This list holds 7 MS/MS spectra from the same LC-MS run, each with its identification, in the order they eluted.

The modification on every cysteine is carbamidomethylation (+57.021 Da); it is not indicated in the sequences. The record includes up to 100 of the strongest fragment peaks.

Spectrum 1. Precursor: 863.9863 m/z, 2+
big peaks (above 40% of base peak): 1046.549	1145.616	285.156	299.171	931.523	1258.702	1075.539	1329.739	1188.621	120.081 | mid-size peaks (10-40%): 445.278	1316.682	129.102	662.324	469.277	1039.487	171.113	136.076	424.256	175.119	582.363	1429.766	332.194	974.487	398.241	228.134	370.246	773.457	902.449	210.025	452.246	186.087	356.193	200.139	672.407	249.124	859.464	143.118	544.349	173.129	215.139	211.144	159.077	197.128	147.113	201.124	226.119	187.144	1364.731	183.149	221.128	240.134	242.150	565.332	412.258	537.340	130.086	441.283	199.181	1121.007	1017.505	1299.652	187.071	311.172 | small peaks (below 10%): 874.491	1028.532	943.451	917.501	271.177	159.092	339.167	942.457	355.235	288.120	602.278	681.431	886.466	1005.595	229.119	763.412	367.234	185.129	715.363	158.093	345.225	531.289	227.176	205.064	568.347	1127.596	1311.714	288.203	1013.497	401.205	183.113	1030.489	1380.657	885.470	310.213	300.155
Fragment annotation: 129.102 [y(1)-H2O], 130.086 [y(1)-NH3], 143.118 [a(2)], 147.113 [y(1)], 171.113 [b(2)], 228.134 [GAV internal], 285.156 [b(3)], 299.171 [NIA internal], 332.194 [y(3)], 370.246 [a(4)], 398.241 [b(4)], 412.258 [LNIA internal], 441.283 [a(5)], 445.278 [y(4)], 469.277 [b(5)], 544.349 [y(5)], 565.332 [b(6)-NH3], 582.363 [b(6)], 672.407 [y(7)], 681.431 [b(7)], 773.457 [y(8)], 931.523 [y(10)], 1028.532 [y(11)-H2O], 1046.549 [y(11)], 1145.616 [y(12)], 1258.702 [y(13)], 1329.739 [y(14)]
First choice: GLNIALVN[Deamidated]GTTGAVLGQK [0.99]
Modified residues: deamidation on N8
Elemental formula: C75H131N21O25
Taxon: Homo sapiens

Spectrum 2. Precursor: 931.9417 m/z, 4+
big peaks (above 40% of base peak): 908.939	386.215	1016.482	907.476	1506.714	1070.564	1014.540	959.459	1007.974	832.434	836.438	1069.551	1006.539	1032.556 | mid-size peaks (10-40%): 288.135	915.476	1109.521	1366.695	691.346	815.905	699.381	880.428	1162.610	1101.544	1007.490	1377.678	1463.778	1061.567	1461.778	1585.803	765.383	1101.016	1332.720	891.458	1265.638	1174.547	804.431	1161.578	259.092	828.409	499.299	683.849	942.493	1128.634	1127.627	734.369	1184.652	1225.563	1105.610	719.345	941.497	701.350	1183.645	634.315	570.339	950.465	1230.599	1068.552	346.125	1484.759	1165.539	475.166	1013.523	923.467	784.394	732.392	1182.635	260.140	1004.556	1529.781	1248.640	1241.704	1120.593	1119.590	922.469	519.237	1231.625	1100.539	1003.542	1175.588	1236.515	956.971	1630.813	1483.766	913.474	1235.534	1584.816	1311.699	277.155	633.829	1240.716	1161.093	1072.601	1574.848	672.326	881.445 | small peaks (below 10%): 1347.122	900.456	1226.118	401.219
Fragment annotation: 259.092 [EE internal], 277.155 [y(5)-NH3(2+)], 346.125 [SEE internal], 386.215 [y(3)], 475.166 [SEEE internal], 499.299 [y(4)], 519.237 [b(4)], 570.339 [y(5)], 683.849 [y(12)(2+)], 699.381 [y(6)], 701.350 [b(6)-H2O], 719.345 [b(6)], 765.383 [y(13)(2+)], 815.905 [y(14)(2+)], 832.434 [b(7)], 836.438 [y(7)], 880.428 [y(15)(2+)], 907.476 [y(8)], 908.939 [y(16)(2+)], 915.476 [b(8)-H2O], 950.465 [y(17)-H2O(2+)], 959.459 [y(17)(2+)], 1004.556 [a(9)], 1006.539 [y(9)], 1007.490 [y(18)-H2O(2+)], 1007.974 [y(18)-NH3(2+)], 1014.540 [b(9)-H2O], 1016.482 [y(18)(2+)], 1032.556 [b(9)], 1101.016 [y(19)-NH3(2+)], 1105.610 [y(10)], 1109.521 [y(19)(2+)], 1119.590 [b(10)], 1120.593 [b(10) 13C], 1165.539 [y(20)-NH3(2+)], 1230.599 [b(11)-H2O], 1248.640 [b(11)], 1265.638 [y(11)], 1366.695 [y(12)], 1377.678 [b(12)], 1506.714 [b(13)], 1630.813 [y(14)]
First choice: YFAHSILTVSEEEWNTGETYTCVVAHEALPNR via the M+1 peak [0.90]
Modified residues: only the fixed ones
Elemental formula: C165H243N43O54S
Taxon: Homo sapiens

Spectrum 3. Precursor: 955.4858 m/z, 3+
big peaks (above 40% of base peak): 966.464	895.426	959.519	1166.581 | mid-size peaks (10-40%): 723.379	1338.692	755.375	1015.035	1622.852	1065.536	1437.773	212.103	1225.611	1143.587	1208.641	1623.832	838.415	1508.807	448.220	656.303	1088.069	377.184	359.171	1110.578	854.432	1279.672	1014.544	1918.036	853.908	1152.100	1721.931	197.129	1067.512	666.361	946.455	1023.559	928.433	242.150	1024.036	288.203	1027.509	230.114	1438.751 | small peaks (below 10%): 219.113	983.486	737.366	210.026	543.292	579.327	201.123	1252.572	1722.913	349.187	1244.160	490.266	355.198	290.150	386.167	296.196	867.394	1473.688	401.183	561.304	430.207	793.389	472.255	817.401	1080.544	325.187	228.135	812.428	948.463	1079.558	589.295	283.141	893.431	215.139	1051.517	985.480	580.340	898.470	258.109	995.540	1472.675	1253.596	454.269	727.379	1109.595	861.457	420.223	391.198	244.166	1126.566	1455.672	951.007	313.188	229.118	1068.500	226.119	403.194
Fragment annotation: 212.103 [b(3)-H2O], 230.114 [b(3)], 290.150 [AFA internal], 296.196 [PVV internal], 313.188 [ALQ internal], 325.187 [QPV internal], 349.187 [a(4)], 359.171 [b(4)-H2O], 377.184 [b(4)], 386.167 [QEQ internal], 420.223 [y(3)-NH3], 430.207 [b(5)-H2O], 448.220 [b(5)], 543.292 [b(6)-H2O], 561.304 [b(6)], 861.457 [y(15)(2+)], 946.455 [b(9)], 951.007 [y(17)-NH3(2+)], 959.519 [y(17)(2+)], 995.540 [y(8)], 1014.544 [y(18)-H2O(2+)], 1015.035 [y(18)-NH3(2+)], 1023.559 [y(18)(2+)], 1079.558 [y(19)-NH3(2+)], 1088.069 [y(19)(2+)], 1110.578 [y(9)], 1143.587 [y(20)-NH3(2+)], 1152.100 [y(20)(2+)], 1208.641 [y(21)(2+)], 1225.611 [y(10)], 1244.160 [y(22)(2+)], 1338.692 [y(11)], 1437.773 [y(12)], 1508.807 [y(13)], 1622.852 [y(14)], 1721.931 [y(15)], 1918.036 [y(17)]
First choice: ASAFALQEQPVVNAVIDDTTKEVVYR via the M+1 peak [0.90]
Modified residues: none
Elemental formula: C127H203N33O42
Taxon: Homo sapiens

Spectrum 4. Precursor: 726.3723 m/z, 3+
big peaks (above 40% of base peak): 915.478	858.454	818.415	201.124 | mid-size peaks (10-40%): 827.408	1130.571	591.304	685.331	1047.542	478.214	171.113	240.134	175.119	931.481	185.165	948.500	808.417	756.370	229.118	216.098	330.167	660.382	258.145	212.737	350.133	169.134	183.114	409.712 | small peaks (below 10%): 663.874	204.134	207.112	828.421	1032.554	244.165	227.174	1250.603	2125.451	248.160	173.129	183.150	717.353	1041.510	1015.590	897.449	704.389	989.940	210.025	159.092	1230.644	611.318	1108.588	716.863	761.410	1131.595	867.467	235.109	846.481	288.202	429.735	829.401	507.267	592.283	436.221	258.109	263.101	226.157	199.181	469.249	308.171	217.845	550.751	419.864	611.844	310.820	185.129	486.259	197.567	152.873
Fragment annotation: 171.113 [b(2)], 240.134 [b(3)-H2O], 248.160 [y(2)], 258.145 [b(3)], 330.167 [SLE internal], 350.133 [SFD internal], 429.735 [y(8)(2+)], 478.214 [y(4)], 591.304 [y(5)], 704.389 [y(6)], 761.410 [y(7)], 858.454 [y(8)], 915.478 [y(9)], 1047.542 [b(10)], 1130.571 [y(11)]
First choice: GLSFDVSLEVSQGPGLLN[Deamidated]DTK [0.99]
Modified residues: deamidation on N18
Elemental formula: C95H153N23O35
Taxon: Homo sapiens

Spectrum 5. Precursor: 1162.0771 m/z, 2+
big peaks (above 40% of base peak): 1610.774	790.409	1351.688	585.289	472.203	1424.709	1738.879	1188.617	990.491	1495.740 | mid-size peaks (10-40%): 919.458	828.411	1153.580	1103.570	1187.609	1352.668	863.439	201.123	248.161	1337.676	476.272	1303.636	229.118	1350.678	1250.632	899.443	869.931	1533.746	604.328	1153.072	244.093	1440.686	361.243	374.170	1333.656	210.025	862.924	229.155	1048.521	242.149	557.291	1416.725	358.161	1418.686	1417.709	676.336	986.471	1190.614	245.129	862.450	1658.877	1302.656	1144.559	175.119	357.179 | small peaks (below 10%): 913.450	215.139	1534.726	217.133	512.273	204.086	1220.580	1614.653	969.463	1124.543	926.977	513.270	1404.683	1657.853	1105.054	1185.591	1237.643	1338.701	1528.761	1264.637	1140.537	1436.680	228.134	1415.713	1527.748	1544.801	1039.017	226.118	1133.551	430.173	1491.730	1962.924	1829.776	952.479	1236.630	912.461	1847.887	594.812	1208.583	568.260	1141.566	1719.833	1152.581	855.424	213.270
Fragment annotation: 201.123 [a(2)], 215.139 [IT internal], 228.134 [NL internal], 229.118 [b(2)], 244.093 [EN internal], 248.161 [y(2)], 357.179 [IEN internal], 358.161 [b(3)], 361.243 [y(3)], 430.173 [WQN[Deamidated] internal], 472.203 [b(4)], 476.272 [y(4)], 557.291 [a(5)], 568.260 [b(5)-NH3], 585.289 [b(5)], 604.328 [y(5)], 790.409 [y(6)], 828.411 [b(7)], 869.931 [y(15)(2+)], 899.443 [b(8)], 919.458 [y(7)], 969.463 [b(9)-NH3], 986.471 [b(9)], 990.491 [y(8)], 1039.017 [y(18)-H2O(2+)], 1103.570 [y(9)], 1153.072 [parent-H2O(2+)], 1153.580 [parent-NH3(2+)], 1220.580 [b(11)], 1250.632 [y(10)], 1333.656 [b(12)], 1337.676 [y(11)], 1404.683 [b(13)], 1424.709 [y(12)], 1495.740 [y(13)], 1533.746 [b(14)], 1610.774 [y(14)], 1719.833 [b(15)], 1738.879 [y(15)], 1847.887 [b(16)], 1962.924 [b(17)]
First choice: DIENLKDASSFLAEWQN[Deamidated]ITK [0.99]
Modified residues: deamidation on N17
Elemental formula: C103H159N25O36
Taxon: Homo sapiens

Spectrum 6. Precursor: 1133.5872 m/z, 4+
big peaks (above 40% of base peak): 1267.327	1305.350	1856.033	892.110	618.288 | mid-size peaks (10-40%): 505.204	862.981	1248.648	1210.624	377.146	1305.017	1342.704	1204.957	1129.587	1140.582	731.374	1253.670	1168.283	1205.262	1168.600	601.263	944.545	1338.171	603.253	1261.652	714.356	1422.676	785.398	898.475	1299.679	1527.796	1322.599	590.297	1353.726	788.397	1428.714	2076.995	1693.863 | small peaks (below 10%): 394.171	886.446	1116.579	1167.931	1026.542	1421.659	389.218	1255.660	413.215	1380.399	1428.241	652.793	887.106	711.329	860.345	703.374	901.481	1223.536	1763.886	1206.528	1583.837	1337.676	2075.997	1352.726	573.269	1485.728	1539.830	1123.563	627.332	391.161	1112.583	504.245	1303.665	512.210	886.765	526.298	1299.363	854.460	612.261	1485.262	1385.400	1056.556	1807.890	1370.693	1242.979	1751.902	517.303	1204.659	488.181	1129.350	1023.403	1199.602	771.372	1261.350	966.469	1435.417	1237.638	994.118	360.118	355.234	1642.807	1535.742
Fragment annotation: 355.234 [QLI internal], 360.118 [b(3)-NH3], 377.146 [b(3)], 389.218 [FQL internal], 391.161 [DFQ internal], 488.181 [b(4)-NH3], 504.245 [DFQL internal], 505.204 [b(4)], 517.303 [y(4)], 590.297 [a(5)], 601.263 [b(5)-NH3], 618.288 [b(5)], 703.374 [a(6)], 714.356 [b(6)-NH3], 731.374 [b(6)], 771.372 [b(7)-NH3], 788.397 [b(7)], 854.460 [y(15)-NH3(2+)], 862.981 [y(15)(2+)], 901.481 [b(8)], 944.545 [y(8)], 1116.579 [y(10)], 1129.587 [y(30)(3+)], 1167.931 [y(31)(3+)], 1168.600 [y(20)-NH3(2+)], 1210.624 [y(32)(3+)], 1267.327 [y(34)(3+)], 1305.017 [y(35)(3+)], 1305.350 [y(35)(3+) 13C], 1342.704 [y(12)], 1370.693 [y(24)(2+)], 1385.400 [y(37)(3+)], 1583.837 [y(28)(2+)], 1693.863 [y(30)(2+)]
First choice: NDFQLIGIQDGYLSLLQDSGEVREDLRLPEGDLGKEIEQK via the M+1 peak [0.90]
Modified residues: none
Elemental formula: C197H317N53O69
Taxon: Homo sapiens

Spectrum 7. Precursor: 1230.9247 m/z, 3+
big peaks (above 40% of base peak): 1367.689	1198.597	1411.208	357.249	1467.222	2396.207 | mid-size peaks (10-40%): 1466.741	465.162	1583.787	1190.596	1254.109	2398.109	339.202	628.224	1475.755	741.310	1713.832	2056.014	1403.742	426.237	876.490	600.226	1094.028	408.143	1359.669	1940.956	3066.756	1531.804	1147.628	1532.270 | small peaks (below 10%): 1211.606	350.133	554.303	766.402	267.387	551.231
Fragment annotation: 339.202 [PLQ internal], 350.133 [b(3)], 357.249 [y(3)], 408.143 [YED internal], 426.237 [LQSP internal], 465.162 [b(4)], 628.224 [b(5)], 741.310 [b(6)], 876.490 [y(7)], 1198.597 [y(20)(2+)], 1254.109 [y(21)-NH3(2+)], 1367.689 [y(23)(2+)], 1411.208 [y(24)(2+)], 1466.741 [y(25)-NH3(2+)], 1583.787 [y(13)], 2396.207 [y(20)]
First choice: GYEDYLQSPLQPLMDNLESQTYEVFEKDPIK via the M+1 peak [0.85]
Modified residues: none
Elemental formula: C166H249N37O56S
Taxon: Homo sapiens

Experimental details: Sample organism: Homo sapiens. The sample: material: lung tissue; clinical group: lung adenocarcinoma tumor; method: nanoLC-MS/MS, Q Exactive Plus, data-dependent, label-free. The peptides result from digestion with trypsin. Fragmentation method: HCD.